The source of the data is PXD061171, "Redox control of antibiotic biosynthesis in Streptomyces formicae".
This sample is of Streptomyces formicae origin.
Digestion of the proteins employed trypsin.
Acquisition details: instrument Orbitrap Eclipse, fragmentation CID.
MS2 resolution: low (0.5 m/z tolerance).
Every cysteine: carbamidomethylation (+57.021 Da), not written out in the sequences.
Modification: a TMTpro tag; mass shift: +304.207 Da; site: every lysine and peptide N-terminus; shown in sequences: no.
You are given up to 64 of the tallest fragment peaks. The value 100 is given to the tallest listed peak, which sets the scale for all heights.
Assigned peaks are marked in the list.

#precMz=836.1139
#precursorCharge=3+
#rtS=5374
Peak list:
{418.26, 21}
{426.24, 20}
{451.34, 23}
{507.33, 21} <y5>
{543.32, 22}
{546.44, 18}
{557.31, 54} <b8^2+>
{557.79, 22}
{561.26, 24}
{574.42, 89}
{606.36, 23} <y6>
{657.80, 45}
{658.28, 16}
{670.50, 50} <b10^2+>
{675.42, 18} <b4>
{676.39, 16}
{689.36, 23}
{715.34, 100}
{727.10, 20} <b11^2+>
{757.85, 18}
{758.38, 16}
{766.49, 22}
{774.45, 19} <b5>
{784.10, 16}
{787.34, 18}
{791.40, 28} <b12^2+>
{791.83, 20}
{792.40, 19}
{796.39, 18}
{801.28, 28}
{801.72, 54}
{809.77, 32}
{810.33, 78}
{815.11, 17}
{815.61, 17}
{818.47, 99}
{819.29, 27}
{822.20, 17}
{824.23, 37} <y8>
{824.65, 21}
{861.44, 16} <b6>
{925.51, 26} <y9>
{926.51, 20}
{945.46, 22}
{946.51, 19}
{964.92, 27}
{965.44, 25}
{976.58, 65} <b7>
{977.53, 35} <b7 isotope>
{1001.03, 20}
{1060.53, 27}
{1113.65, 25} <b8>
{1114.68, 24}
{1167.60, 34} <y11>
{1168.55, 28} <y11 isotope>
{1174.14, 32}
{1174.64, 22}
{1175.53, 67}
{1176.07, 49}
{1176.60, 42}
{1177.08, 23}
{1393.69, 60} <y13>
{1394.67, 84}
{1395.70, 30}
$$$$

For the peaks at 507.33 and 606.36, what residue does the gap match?
The gap comes to 99.03. The residue that fits is valine (V), residue mass 99.07.

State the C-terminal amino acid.
Arginine (R)

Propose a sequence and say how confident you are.
1. VTAVVSDHPELETAFVGAFGR (99%)

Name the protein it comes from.
Helicase-like (KY5_6034, A0A291QHH6), residues 869 to 889.

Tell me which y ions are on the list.
y5, y6, y8, y9, y11 and y13.

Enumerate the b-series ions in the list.
b4, b5, b6, b7, b8, b10, b11 and b12.

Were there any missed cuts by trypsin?
No missed cleavages.